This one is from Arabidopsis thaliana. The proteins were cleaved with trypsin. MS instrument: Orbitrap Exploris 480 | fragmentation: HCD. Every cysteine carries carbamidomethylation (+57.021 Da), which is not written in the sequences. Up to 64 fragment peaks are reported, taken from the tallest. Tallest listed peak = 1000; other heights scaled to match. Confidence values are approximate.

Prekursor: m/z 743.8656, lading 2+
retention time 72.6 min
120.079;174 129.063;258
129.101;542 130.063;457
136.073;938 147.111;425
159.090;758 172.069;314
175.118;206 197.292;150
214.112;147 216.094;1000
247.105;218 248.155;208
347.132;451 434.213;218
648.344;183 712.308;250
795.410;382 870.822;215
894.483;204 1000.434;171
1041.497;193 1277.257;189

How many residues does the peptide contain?
A total of 13 residues.

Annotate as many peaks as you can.
120.079: immonium F | 129.101: y1-H2O | 147.111: y1 | 216.094: b2 | 248.155: y2 | 347.132: b3 | 648.344: y6 | 795.410: y7 | 894.483: y8

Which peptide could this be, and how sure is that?
TNMVM[Oxidation]VFGEITTK
Probability correct: 99%

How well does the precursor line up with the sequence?
The error is -2.7 ppm, given a calculated m/z of 743.8676.

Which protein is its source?
S-adenosylmethionine synthase 4 (METK4, Q9LUT2), residues 48 to 60; the same sequence is also encoded elsewhere (other genes: 4).